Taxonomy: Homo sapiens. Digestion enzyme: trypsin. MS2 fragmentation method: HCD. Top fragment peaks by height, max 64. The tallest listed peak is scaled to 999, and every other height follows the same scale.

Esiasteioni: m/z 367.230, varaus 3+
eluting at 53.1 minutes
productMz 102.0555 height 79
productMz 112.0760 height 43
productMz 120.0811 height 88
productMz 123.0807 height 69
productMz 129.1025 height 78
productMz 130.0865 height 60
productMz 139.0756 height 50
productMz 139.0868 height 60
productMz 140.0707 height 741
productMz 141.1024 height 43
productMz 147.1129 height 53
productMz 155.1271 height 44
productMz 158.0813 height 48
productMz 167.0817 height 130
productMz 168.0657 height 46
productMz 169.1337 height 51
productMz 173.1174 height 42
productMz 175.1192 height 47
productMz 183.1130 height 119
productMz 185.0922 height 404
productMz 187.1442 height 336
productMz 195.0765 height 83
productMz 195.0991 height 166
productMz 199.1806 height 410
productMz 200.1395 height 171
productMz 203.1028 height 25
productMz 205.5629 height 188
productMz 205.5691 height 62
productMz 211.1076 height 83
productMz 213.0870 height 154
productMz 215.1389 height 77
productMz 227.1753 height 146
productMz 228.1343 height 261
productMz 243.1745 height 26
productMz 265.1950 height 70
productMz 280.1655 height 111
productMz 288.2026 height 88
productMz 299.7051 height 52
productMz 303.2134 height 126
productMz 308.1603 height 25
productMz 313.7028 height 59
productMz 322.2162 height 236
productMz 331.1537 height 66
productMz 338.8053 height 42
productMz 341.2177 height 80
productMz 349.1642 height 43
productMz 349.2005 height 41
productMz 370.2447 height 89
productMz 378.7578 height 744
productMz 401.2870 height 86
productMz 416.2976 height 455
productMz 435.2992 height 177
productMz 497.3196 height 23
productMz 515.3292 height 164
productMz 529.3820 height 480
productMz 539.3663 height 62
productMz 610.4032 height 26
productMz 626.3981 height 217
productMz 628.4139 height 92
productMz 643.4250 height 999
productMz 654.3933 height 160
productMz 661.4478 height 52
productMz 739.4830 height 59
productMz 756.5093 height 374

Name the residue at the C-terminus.
Lysine, i.e. K.

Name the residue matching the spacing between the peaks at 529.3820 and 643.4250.
For a gap of 114.0430, the match is asparagine (N), with residue mass 114.0429.

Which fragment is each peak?
mz,ion
147.1129,y(1) +K
303.2134,y(2) +R
416.2976,y(3) +L
529.3820,y(4) +L
265.1950,y(4)²⁺
643.4250,y(5) +N
322.2162,y(5)²⁺
756.5093,y(6) +L
378.7578,y(6)²⁺
435.2992,y(7)²⁺ +I
129.1025,y(1)-H2O
130.0865,y(1)-NH3
200.1395,y(3)-NH3²⁺
626.3981,y(5)-NH3
313.7028,y(5)-NH3²⁺
739.4830,y(6)-NH3
370.2447,y(6)-NH3²⁺
213.0870,b(2)-H2O
102.0555,a(1)
203.1028,a(2)
187.1442,internal TI-CO
199.1806,internal IL-CO
215.1389,internal TI
227.1753,internal IL
228.1343,internal LN
341.2177,internal ILN
497.3196,internal NLLR

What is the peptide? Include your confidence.
ETILNLLRK (confidence 90%)

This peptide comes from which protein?
Putative ATP-dependent RNA helicase DHX57 (DHX57, Q6P158), residues 551 to 559.

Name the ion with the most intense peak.
m/z 643.4250 = y(5); the last 5 residues (NLLRK), charge 1+.

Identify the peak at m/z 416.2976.
For m/z 416.2976, the assignment is y(3): the last 3 residues (LRK), charge 1+.